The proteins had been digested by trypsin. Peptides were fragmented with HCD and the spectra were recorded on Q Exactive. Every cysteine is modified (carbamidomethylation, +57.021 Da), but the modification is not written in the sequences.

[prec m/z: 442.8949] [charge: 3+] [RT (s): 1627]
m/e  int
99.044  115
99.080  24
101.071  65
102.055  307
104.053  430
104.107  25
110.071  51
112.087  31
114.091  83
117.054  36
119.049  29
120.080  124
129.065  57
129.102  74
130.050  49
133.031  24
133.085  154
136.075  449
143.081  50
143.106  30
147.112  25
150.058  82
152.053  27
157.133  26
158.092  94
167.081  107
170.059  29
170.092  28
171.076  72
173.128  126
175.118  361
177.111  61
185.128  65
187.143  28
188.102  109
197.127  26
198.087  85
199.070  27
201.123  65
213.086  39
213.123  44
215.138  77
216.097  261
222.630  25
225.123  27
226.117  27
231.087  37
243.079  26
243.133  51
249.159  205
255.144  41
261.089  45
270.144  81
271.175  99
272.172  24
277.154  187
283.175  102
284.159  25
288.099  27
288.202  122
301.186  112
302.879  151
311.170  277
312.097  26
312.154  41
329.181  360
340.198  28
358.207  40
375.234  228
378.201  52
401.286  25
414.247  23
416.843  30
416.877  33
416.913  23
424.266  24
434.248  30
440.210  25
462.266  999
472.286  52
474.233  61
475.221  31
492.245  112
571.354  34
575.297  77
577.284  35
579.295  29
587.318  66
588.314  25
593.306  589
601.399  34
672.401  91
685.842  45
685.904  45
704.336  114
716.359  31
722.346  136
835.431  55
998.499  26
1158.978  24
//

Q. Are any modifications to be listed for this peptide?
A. The answer is no.

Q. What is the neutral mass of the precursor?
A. Using (m/z − 1.00728) × 3, the mass is 1325.663 Da.

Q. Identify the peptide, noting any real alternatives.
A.
  NTLYLEMSSLR	99%

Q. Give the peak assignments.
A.
- 175.118: y1
- 288.202: y2
- 375.234: y3
- 462.266: y4
- 593.306: y5
- 722.346: y6
- 835.431: y7
- 998.499: y8
- 216.097: b2
- 329.181: b3
- 492.245: b4
- 158.092: y1-NH3
- 271.175: y2-NH3
- 358.207: y3-NH3
- 222.630: y4-H2O^2
- 575.297: y5-H2O
- 704.336: y6-H2O
- 198.087: b2-H2O
- 199.070: b2-NH3
- 311.170: b3-H2O
- 312.154: b3-NH3
- 474.233: b4-H2O
- 475.221: b4-NH3
- 587.318: b5-H2O
- 716.359: b6-H2O
- 188.102: a2
- 301.186: a3
- 173.128: internal-SL-CO
- 187.143: internal-TL-CO
- 197.127: internal-TL-H2O
- 201.123: internal-SL
- 215.138: internal-TL
- 225.123: internal-LE-H2O
- 243.079: internal-EM-H2O
- 243.133: internal-LE
- 249.159: internal-LY-CO
- 261.089: internal-EM
- 277.154: internal-LY
- 378.201: internal-TLY
- 102.055: E immonium
- 104.053: M immonium
- 112.087: R-NH3 immonium
- 136.075: Y immonium

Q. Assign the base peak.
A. The annotation at m/z 462.266 is y4, which stands for the last 4 residues (SSLR), charge 1+.